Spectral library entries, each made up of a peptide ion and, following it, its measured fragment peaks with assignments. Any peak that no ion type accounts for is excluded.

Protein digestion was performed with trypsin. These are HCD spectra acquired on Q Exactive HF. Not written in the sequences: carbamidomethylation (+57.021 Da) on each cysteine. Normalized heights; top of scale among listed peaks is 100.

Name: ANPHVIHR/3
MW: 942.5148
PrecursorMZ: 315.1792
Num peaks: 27
110.072 96 immonium H
112.087 4 immonium R-NH3
156.592 3 y2(2+)
158.092 12 a2
169.061 39 b2-NH3
175.119 67 y1
186.087 18 b2
207.124 18 int PH-CO
209.140 33 int HV-CO
235.119 76 int PH
237.135 20 int HV
251.151 6 int IH
253.485 4 y6(3+)
262.668 3 y4(2+)
294.168 3 y2-H2O
295.151 16 y2-NH3
312.178 27 y2
331.198 64 y5(2+)
334.186 9 int PHV
350.217 10 int HVI
379.726 13 y6(2+)
408.235 5 y3-NH3
425.262 73 y3
507.302 7 y4-NH3
524.330 100 y4
644.368 2 y5-NH3
661.388 27 y5
Probability: 0.99

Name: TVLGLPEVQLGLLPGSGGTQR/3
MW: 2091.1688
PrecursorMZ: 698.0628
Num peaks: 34
101.071 7 immonium Q
155.082 6 int PG
171.113 3 int LG
173.128 23 a2
175.119 9 y1
201.123 18 b2
213.160 3 int VL
227.102 8 int PE
229.117 5 int EV
284.197 4 int LGL
326.171 6 int PEV
353.217 6 b4-H2O
371.183 4 y8-H2O(2+)
371.230 8 b4
380.190 25 y8(2+)
454.229 9 int PEVQ
456.317 4 a5
466.302 6 b5-H2O
484.314 6 b5
518.269 5 y5
567.317 5 int PEVQL
605.300 9 y6
624.332 7 int PEVQLG
662.321 18 y7
710.411 4 b7
741.366 3 y8-H2O
742.350 5 y8-NH3
759.373 100 y8
872.456 8 y9
937.535 3 b9
985.546 3 y10
1042.565 9 y11
1107.642 4 b11
1155.648 3 y12
Probability: 0.99

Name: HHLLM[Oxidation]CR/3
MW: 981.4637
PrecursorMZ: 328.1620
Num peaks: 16
104.053 60 immonium M
110.072 100 immonium H
112.087 12 immonium R-NH3
138.065 7 b2(2+)
158.093 19 y1-NH3
175.119 40 y1
247.130 10 a2
275.125 79 b2
306.829 7 parent-CH4SO(3+)
318.124 9 y2-NH3
335.149 22 y2
370.198 67 b3-H2O
388.209 27 b3
418.186 69 y3-CH4SO
482.184 15 y3
531.272 14 y4-CH4SO
Probability: 0.99

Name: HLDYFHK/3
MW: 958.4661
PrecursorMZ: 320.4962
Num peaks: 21
110.072 100 immonium H
120.081 38 immonium F
129.103 7 y1-H2O
130.087 4 y1-NH3
136.076 40 immonium Y
142.590 2 y2(2+)
147.113 4 y1
223.155 10 a2
251.150 14 b2
257.140 3 int FH-CO
266.161 8 y2-H2O
284.172 10 y2
285.135 15 int FH
297.656 2 y4(2+)
348.167 20 b3-H2O
366.177 15 b3
431.241 5 y3
501.246 3 a4
529.242 4 b4
594.301 1 y4
709.334 2 y5
Probability: 0.99

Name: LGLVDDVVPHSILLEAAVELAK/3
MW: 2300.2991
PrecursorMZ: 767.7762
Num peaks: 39
110.072 24 immonium H
129.103 19 y1-H2O
130.087 10 y1-NH3
143.118 23 a2
147.113 23 y1
171.113 53 b2
171.149 17 int VV-CO
185.165 38 int LV-CO
199.144 22 int VV
207.124 14 int PH-CO
213.159 13 int LV
215.103 12 int VD
218.150 25 y2
229.119 8 int VE
235.119 67 int PH
243.134 9 int LE
270.181 41 int GLV
284.197 100 b3
314.171 9 int DVV
322.150 14 int PHS
330.129 70 int VDD
331.234 21 y3
355.271 28 a4
383.264 16 b4
429.198 31 int VDDV
435.236 10 int PHSI
460.277 18 y4
548.321 14 int PHSIL
559.347 11 y5
630.381 13 y6
697.411 19 y13(2+)
701.421 19 y7
736.932 20 y14-H2O(2+)
745.933 43 y14(2+)
830.463 21 y8
943.547 20 y9
1056.632 18 y10
1256.748 20 y12
1490.861 25 y14
Probability: 0.99